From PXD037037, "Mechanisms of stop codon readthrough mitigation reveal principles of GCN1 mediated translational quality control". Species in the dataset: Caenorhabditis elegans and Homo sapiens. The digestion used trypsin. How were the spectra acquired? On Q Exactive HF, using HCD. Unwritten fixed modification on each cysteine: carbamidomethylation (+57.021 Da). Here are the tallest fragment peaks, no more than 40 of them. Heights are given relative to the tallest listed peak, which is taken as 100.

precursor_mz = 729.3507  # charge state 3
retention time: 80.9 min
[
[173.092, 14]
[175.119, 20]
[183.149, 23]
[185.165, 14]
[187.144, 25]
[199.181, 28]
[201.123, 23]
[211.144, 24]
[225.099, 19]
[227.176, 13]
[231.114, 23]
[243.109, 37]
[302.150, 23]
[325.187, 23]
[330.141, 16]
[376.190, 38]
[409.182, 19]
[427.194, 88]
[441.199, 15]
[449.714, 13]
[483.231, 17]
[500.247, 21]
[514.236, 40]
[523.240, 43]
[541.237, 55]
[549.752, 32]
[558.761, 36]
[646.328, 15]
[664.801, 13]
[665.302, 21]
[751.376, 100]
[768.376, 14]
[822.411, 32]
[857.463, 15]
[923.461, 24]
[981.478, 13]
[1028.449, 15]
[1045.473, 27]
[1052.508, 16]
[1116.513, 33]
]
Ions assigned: y2 243.109 | y3 330.141 | y4 427.194 | y5 541.237 | y7 751.376 | y7++ 376.190 | y8 822.411 | y9 923.461 | b9 1045.473 | b9++ 523.240 | b10 1116.513 | b10++ 558.761 | y2-H2O 225.099 | y4-H2O 409.182 | y10-H2O 1052.508 | b4-NH3 483.231 | b8-H2O++ 449.714 | b9-CH4SO 981.478 | b9-NH3 1028.449 | b9-H2O++ 514.236 | b10-H2O++ 549.752 | internal TA 173.092 | internal PI-CO 183.149 | internal PI 211.144 | internal PIN 325.187 | internal PINPSH 646.328
Plausible peptides: {"QTNRPM(ox)TAEAFTAPINPSHS": "90%"}
PTMs: oxidation on M6
Formula: C92H144N28O32S
Calculated mass: 2185.0222 Da
Error: +3.7 ppm
Explained intensity: 75%
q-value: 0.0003
Protein: Cysteine-rich protein 1 (mlp-1, H2KZV8)
Species: Caenorhabditis elegans
Precursor neutral mass: 2185.030 Da
Stretches of unproven order: Q1-E9, P14-I15, H19-S20